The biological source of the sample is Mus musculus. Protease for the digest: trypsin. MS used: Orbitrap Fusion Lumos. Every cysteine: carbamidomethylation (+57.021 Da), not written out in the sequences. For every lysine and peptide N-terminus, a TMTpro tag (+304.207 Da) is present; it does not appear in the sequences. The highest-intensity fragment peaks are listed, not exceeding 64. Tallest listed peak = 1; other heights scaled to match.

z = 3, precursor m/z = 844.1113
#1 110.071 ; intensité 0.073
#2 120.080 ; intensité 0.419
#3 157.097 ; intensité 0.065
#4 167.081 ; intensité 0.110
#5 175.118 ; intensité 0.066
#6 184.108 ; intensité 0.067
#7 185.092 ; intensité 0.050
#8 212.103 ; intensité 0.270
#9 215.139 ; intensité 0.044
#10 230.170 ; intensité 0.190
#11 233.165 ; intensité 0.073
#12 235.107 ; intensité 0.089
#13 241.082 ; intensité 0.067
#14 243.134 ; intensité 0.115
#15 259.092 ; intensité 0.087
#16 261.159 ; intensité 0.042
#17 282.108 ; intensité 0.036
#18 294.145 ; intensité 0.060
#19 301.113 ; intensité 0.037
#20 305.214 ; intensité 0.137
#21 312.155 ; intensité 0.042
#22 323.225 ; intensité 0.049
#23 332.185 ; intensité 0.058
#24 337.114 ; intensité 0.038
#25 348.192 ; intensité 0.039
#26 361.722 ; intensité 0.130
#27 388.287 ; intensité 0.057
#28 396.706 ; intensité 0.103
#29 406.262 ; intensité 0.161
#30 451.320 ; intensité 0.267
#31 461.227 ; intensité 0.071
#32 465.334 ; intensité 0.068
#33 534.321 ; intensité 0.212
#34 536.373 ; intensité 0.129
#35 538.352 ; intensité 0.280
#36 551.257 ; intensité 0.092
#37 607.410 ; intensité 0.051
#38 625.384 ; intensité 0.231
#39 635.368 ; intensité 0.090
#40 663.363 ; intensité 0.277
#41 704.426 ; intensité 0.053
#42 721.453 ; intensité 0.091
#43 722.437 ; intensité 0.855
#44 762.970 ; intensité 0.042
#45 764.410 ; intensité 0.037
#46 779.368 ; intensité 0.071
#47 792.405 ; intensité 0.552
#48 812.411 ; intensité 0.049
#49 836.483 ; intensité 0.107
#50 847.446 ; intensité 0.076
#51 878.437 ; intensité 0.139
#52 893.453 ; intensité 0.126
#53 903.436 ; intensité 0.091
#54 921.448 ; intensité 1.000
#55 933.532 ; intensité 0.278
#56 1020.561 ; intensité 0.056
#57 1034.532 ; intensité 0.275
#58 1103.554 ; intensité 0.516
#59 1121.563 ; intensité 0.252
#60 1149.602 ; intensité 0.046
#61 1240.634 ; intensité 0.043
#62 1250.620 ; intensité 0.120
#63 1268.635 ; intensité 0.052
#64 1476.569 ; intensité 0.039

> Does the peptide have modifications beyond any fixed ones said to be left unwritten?
No modification to report.

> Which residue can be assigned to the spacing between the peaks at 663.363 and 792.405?
Here the gap is 129.042, a match for glutamate (E) with its residue mass of 129.043.

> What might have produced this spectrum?
TQEEEISFLESPNPSSK
Est. probability: 0.99

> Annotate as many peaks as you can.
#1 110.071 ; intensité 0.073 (n/a)
#2 120.080 ; intensité 0.419 (immonium F)
#3 157.097 ; intensité 0.065 (int. SP-28)
#4 167.081 ; intensité 0.110 (int. SP-18)
#5 175.118 ; intensité 0.066 (n/a)
#6 184.108 ; intensité 0.067 (int. PN-28)
#7 185.092 ; intensité 0.050 (int. SP)
#8 212.103 ; intensité 0.270 (int. PN)
#9 215.139 ; intensité 0.044 (int. EI-28)
#10 230.170 ; intensité 0.190 (n/a)
#11 233.165 ; intensité 0.073 (int. FL-28)
#12 235.107 ; intensité 0.089 (int. SF)
#13 241.082 ; intensité 0.067 (int. EE-18)
#14 243.134 ; intensité 0.115 (int. EI)
#15 259.092 ; intensité 0.087 (int. EE)
#16 261.159 ; intensité 0.042 (int. FL)
#17 282.108 ; intensité 0.036 (n/a)
#18 294.145 ; intensité 0.060 (n/a)
#19 301.113 ; intensité 0.037 (n/a)
#20 305.214 ; intensité 0.137 (tag ion)
#21 312.155 ; intensité 0.042 (n/a)
#22 323.225 ; intensité 0.049 (n/a)
#23 332.185 ; intensité 0.058 (n/a)
#24 337.114 ; intensité 0.038 (n/a)
#25 348.192 ; intensité 0.039 (int. ISF)
#26 361.722 ; intensité 0.130 (y(4)^2)
#27 388.287 ; intensité 0.057 (n/a)
#28 396.706 ; intensité 0.103 (n/a)
#29 406.262 ; intensité 0.161 (b(1))
#30 451.320 ; intensité 0.267 (y(1))
#31 461.227 ; intensité 0.071 (n/a)
#32 465.334 ; intensité 0.068 (n/a)
#33 534.321 ; intensité 0.212 (b(2))
#34 536.373 ; intensité 0.129 (n/a)
#35 538.352 ; intensité 0.280 (y(2))
#36 551.257 ; intensité 0.092 (n/a)
#37 607.410 ; intensité 0.051 (n/a)
#38 625.384 ; intensité 0.231 (y(3))
#39 635.368 ; intensité 0.090 (a(3))
#40 663.363 ; intensité 0.277 (b(3))
#41 704.426 ; intensité 0.053 (y(4)-18)
#42 721.453 ; intensité 0.091 (n/a)
#43 722.437 ; intensité 0.855 (y(4))
#44 762.970 ; intensité 0.042 (n/a)
#45 764.410 ; intensité 0.037 (a(4))
#46 779.368 ; intensité 0.071 (n/a)
#47 792.405 ; intensité 0.552 (b(4))
#48 812.411 ; intensité 0.049 (n/a)
#49 836.483 ; intensité 0.107 (y(5))
#50 847.446 ; intensité 0.076 (n/a)
#51 878.437 ; intensité 0.139 (n/a)
#52 893.453 ; intensité 0.126 (a(5))
#53 903.436 ; intensité 0.091 (b(5)-18)
#54 921.448 ; intensité 1.000 (b(5))
#55 933.532 ; intensité 0.278 (y(6))
#56 1020.561 ; intensité 0.056 (y(7))
#57 1034.532 ; intensité 0.275 (b(6))
#58 1103.554 ; intensité 0.516 (b(7)-18)
#59 1121.563 ; intensité 0.252 (b(7))
#60 1149.602 ; intensité 0.046 (y(8))
#61 1240.634 ; intensité 0.043 (a(8))
#62 1250.620 ; intensité 0.120 (b(8)-18)
#63 1268.635 ; intensité 0.052 (b(8))
#64 1476.569 ; intensité 0.039 (n/a)

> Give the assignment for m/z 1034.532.
The m/z 1034.532 peak is b(6), meaning the first 6 residues (TQEEEI), charge 1+.